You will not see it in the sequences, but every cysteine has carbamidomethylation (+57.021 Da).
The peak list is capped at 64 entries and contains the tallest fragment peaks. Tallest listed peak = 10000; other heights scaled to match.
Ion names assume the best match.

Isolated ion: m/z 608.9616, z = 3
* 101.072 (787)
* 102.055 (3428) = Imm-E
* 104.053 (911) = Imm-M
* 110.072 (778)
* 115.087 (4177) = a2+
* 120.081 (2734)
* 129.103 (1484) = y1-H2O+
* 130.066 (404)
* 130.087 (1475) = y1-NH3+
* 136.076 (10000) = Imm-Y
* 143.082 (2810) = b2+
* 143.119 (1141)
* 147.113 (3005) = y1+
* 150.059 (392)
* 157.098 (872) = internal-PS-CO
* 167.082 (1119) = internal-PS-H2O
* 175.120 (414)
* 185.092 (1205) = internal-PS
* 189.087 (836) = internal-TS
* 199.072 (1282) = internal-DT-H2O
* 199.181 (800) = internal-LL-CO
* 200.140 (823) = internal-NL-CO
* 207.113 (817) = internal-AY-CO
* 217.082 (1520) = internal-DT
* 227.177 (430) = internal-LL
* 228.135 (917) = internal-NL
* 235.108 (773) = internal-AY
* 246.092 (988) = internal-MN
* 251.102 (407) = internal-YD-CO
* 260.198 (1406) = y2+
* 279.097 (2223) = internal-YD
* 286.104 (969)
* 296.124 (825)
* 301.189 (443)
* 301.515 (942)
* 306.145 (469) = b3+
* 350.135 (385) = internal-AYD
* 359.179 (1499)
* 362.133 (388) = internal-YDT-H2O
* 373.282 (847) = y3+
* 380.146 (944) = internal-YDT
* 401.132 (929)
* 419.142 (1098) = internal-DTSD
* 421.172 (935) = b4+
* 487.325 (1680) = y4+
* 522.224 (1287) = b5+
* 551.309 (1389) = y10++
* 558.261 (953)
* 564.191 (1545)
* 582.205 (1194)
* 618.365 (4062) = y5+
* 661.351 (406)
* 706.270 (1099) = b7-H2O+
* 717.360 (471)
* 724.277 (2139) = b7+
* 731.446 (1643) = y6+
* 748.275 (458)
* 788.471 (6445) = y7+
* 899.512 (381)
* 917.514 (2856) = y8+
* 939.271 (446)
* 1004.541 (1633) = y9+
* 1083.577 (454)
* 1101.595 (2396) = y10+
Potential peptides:
#1 AAYDTSDPSEGLMNLLK (near certain, 99%)
Calculated mass: 1823.8611 Da | Error: +1.0 ppm | Cleavages seen: 14 of 16 | Organism: Gallus gallus

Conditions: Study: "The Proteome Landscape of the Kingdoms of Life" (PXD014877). Recorded for this sample: organism: Gallus gallus; fraction: high-pH fraction 7. Digested with trypsin. Measured on Q Exactive (HCD).